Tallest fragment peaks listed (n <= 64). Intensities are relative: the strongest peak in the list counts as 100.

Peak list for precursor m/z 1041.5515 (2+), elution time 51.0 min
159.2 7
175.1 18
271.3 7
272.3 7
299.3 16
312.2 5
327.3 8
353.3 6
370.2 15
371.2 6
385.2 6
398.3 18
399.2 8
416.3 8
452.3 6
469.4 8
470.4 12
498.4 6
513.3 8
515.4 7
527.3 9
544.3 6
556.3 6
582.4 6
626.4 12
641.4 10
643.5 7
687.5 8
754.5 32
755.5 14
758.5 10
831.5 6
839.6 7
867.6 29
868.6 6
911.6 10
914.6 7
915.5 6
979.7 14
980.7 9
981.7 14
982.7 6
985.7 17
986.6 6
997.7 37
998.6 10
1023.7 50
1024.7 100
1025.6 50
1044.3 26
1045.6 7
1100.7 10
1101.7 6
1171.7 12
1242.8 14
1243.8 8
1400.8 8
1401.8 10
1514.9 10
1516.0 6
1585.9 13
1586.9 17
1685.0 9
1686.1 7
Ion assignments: y1+ 175.1 | y2+ 272.3 | y7+ 687.5 | y8+ 758.5 | y10+ 914.6 | y11+ 985.7 | y12+ 1100.7 | y13+ 1171.7 | y14+ 1242.8 | y16+ 1400.8 | y17+ 1514.9 | y18+ 1585.9 | y19+ 1685.0 | b4+ 299.3 | b5+ 398.3 | b11+ 911.6 | b12+ 982.7 | y6-H2O+ 582.4 | y9-H2O+ 839.6 | a4+ 271.3 | a6+ 469.4 | y11+ iso1 986.6 | y12+ iso1 1101.7 | y14+ iso1 1243.8 | y17+ iso1 1516.0 | y19+ iso1 1686.1
Best match: VAAGVVANGTAADAGVASTGVAPR - firm
Formula: C87H148N28O31 | Mass error: +0.9 ppm | Bonds covered: 14 of 23 | Neutral mass: 2081.088 Da | Order not shown by the fragments: V1-G4, G9-T10, G15-V16, S18-A22

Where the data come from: Species: Toxoplasma gondii. Enzyme: trypsin. For these measurements the instrument was Orbitrap Eclipse. The fragment scans are low resolution (about ±0.5 m/z).